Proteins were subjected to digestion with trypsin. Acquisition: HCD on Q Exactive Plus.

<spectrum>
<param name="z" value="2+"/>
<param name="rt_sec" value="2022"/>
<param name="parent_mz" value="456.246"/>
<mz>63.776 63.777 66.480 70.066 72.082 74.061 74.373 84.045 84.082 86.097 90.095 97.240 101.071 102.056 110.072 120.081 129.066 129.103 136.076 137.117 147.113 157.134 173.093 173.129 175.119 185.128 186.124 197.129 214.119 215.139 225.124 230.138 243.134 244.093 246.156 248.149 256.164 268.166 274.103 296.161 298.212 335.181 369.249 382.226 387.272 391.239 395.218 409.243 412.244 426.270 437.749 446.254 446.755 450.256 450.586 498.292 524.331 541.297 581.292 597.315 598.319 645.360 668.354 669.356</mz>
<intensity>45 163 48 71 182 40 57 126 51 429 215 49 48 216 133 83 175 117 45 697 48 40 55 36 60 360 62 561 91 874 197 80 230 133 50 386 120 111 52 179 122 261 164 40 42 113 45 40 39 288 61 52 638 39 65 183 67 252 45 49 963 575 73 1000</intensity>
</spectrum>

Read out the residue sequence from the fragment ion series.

The precursor at m/z 456.246 with charge 2+ has a neutral mass of 910.477 Da.

y ions: C-terminus first, starting mass water plus a proton (19.018):
y1 185.128: +166.110 = R(+10.01)
y2 298.212: +113.084 = L/I
y3 426.270: +128.058 = Q
y4 541.297: +115.027 = D
y5 598.319: +57.022 = G
y6 669.356: +71.037 = A
From the final y ion to the full peptide (MH+): 242.13 = possibly E + L/I, or K + N

These singly charged ions give only part of the sequence: {242.13}AGDQLR[Label:13C(6)15N(4)]. Mass does not tell L from I, so L stands for either.

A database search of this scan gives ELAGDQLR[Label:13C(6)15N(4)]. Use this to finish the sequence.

242.13: EL, 242.127 by calculation
The peptide's calculated mass is 910.475 Da.

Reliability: high
What each peak is:
ion	m/z
immonium E-H2O	84.045
immonium L/I	86.097
immonium Q	101.071
a1	102.056
int AG	129.066
y1	185.128
a2	215.139
b2-H2O	225.124
b2	243.134
int DQ	244.093
b3-H2O	296.161
y2	298.212
y6^2+	335.181
y3-NH3	409.243
y3	426.270
y4	541.297
y5-NH3	581.292
y5	598.319
y6	669.356